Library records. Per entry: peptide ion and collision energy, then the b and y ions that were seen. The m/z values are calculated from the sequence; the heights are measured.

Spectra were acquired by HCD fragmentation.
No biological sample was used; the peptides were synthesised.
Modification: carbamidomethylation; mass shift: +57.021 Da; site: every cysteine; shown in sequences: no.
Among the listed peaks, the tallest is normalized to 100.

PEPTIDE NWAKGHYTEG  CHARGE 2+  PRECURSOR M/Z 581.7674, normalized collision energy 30
BEGIN PEAKS
[205.082 15] <y2>
[301.130 67] <b2>
[306.130 22] <y3>
[372.167 21] <b3>
[429.206 13] <b7^2>
[479.730 31] <b8^2>
[524.746 27] <y9^2>
[544.251 28] <b9^2>
[557.283 17] <b5>
[663.273 17] <y6>
[694.342 26] <b6>
[791.368 27] <y7>
[857.405 20] <b7>
[862.405 100] <y8>
[958.453 9] <b8>
END PEAKS

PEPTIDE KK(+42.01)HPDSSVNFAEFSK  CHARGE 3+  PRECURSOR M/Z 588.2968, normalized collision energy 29
BEGIN PEAKS
[147.113 12] <y1>
[218.637 1] <b3^2>
[234.145 25] <y2>
[299.208 11] <b2>
[324.677 54] <b5^2>
[364.684 5] <y6^2>
[368.193 21] <b6^2>
[381.213 30] <y3>
[411.709 44] <b7^2>
[436.267 69] <b3>
[461.243 22] <b8^2>
[471.240 2] <y8^2>
[510.256 26] <y4>
[518.265 33] <b9^2>
[581.293 57] <y5>
[591.799 16] <b10^2>
[627.317 10] <b11^2>
[648.346 8] <b5>
[664.312 33] <y12^2>
[691.839 13] <b12^2>
[728.361 53] <y6>
[732.841 2] <y13^2>
[735.378 7] <b6>
[817.894 3] <y14^2>
[822.410 25] <b7>
[842.404 100] <y7>
[921.479 12] <b8>
[941.473 18] <y8>
[1028.505 14] <y9>
[1035.522 10] <b9>
[1115.537 22] <y10>
[1230.564 8] <y11>
END PEAKS

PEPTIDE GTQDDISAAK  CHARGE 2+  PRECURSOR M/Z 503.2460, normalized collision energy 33
BEGIN PEAKS
[147.113 57] <y1>
[159.076 36] <b2>
[218.150 36] <y2>
[289.187 22] <y3>
[376.219 87] <y4>
[489.303 31] <y5>
[604.330 36] <y6>
[719.357 100] <y7>
[847.416 52] <y8>
END PEAKS